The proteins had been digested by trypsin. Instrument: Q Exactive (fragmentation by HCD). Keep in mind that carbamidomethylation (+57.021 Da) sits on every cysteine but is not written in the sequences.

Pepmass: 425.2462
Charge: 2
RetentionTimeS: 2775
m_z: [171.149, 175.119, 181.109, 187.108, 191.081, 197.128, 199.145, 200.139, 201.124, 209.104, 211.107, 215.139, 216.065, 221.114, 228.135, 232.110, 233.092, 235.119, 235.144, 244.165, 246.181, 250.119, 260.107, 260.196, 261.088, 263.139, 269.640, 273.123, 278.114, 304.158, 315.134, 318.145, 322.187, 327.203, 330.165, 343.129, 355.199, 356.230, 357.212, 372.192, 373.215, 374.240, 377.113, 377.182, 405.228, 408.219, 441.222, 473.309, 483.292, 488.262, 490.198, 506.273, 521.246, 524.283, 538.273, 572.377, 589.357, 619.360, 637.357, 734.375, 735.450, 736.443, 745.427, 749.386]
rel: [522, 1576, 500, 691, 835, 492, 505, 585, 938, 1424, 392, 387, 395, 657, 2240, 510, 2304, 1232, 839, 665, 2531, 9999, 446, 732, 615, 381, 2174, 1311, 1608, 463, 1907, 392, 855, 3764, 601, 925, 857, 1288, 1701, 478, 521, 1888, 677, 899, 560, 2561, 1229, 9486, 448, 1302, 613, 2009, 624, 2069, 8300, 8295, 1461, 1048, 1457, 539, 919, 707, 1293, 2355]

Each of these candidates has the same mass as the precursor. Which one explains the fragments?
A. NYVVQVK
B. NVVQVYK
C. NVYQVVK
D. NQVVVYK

Select A (NYVVQVK). Matched b and y ions: 6 for A, 1 for B, 4 for C and 1 for D.

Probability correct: 0.99
Assignments: y2 at 246.18, y3 at 374.24, y4 at 473.31, y5 at 572.38, b2 at 278.11, b3 at 377.18, y3-H2O at 356.23, y3-NH3 at 357.21, b2-H2O at 260.11, b2-NH3 at 261.09, a2 at 250.12, internal VVQ at 327.20